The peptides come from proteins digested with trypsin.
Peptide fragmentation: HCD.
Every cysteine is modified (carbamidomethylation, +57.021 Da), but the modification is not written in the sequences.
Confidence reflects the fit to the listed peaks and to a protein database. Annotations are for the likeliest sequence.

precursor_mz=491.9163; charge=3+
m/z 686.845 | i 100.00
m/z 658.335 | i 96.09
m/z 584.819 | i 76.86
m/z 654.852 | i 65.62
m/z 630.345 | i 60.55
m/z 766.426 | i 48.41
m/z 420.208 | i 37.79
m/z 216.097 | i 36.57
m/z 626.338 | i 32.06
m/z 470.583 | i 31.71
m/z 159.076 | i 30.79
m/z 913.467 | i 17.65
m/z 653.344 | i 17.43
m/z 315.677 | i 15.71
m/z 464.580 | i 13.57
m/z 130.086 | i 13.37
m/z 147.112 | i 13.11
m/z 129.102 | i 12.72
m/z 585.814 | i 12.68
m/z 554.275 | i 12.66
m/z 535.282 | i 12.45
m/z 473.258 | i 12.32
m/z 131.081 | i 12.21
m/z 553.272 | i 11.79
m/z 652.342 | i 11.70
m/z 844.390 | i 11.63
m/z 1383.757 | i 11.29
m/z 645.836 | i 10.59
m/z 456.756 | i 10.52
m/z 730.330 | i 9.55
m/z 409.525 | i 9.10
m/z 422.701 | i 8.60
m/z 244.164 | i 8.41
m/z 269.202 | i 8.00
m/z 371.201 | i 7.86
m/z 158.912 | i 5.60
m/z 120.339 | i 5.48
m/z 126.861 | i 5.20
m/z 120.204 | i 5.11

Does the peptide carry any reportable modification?
Yes, oxidation on M3.

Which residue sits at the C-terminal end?
Residue: lysine (K).

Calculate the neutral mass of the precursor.
That works out to 1472.727 Da: (m/z − 1.00728) × 3.

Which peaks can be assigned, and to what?
m/z 147.11: y1
m/z 420.21: y4
m/z 630.35: y6
m/z 315.68: y6^2+
m/z 913.47: y9
m/z 535.28: y10^2+
m/z 584.82: y11^2+
m/z 686.85: y13^2+
m/z 159.08: b2
m/z 658.34: b6
m/z 844.39: b8
m/z 422.70: b8^2+
m/z 129.10: y1-H2O
m/z 130.09: y1-NH3
m/z 654.85: y13-CH4SO^2+
m/z 131.08: a2
m/z 470.58: p-CH4SO^3+

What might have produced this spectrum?
TGM(+15.99)VRPGEPLSGEK (confidence 99%)

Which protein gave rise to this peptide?
Ubiquitin carboxyl-terminal hydrolase BAP1 (BAP1, Q92560), residues 613 to 626.

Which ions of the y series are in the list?
y1, y4, y6, y9, y10, y11 and y13.

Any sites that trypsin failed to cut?
None.

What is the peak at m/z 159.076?
Peak m/z 159.076 -> b2: the first 2 residues (TG), charge 1+.